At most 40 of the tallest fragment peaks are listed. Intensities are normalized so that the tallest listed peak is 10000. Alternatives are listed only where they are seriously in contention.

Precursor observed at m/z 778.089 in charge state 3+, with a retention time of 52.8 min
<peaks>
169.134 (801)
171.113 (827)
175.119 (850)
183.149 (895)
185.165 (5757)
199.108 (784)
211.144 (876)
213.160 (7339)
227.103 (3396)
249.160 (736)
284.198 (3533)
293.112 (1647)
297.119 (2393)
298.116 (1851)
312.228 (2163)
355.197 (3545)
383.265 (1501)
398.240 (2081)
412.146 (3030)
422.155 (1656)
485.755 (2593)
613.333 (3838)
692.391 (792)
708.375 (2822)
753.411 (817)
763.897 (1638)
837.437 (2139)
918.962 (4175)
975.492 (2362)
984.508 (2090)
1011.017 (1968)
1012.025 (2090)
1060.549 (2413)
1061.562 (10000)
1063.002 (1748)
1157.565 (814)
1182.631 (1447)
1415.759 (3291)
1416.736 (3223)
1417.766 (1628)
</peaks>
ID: VLVALYEEPEKPNSALD(cam)FLK
ID confidence: 0.30
Other candidates: VLVALYEEPEKPNSALDFLK(cam) (prob. 0.05)
Measured neutral mass: 2331.245 Da
Annotated peaks (first sequence):
<peaks>
169.134 (801) unknown
171.113 (827) internal VA
175.119 (850) unknown
183.149 (895) unknown
185.165 (5757) a2
199.108 (784) internal EP-CO
211.144 (876) unknown
213.160 (7339) b2
227.103 (3396) internal EP
249.160 (736) unknown
284.198 (3533) internal LVA
293.112 (1647) internal YE
297.119 (2393) unknown
298.116 (1851) unknown
312.228 (2163) b3
355.197 (3545) internal PEK
383.265 (1501) b4
398.240 (2081) unknown
412.146 (3030) unknown
422.155 (1656) internal YEE
485.755 (2593) unknown
613.333 (3838) unknown
692.391 (792) y5
708.375 (2822) y12(2+)
753.411 (817) unknown
763.897 (1638) y13-H2O(2+)
837.437 (2139) y14(2+)
918.962 (4175) y15(2+)
975.492 (2362) y16(2+)
984.508 (2090) unknown
1011.017 (1968) y17(2+)
1012.025 (2090) unknown
1060.549 (2413) y18(2+)
1061.562 (10000) y9
1063.002 (1748) unknown
1157.565 (814) unknown
1182.631 (1447) unknown
1415.759 (3291) y12
1416.736 (3223) unknown
1417.766 (1628) unknown
</peaks>

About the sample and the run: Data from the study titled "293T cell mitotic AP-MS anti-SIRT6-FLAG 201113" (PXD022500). The biological material was derived from Homo sapiens. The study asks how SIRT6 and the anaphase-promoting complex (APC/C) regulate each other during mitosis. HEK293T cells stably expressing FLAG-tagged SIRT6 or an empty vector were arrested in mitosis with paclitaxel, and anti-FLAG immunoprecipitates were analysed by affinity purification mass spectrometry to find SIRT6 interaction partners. Experimental condition: strain: HEK293T; material: cells; treatment: paclitaxel (mitotic arrest); time: mitosis; medium: DMEM with 10% fetal bovine serum; extract: anti-FLAG immunoprecipitation, in-gel digest. Digest: trypsin. Fragmentation was carried out by HCD, with Q Exactive HF as the instrument.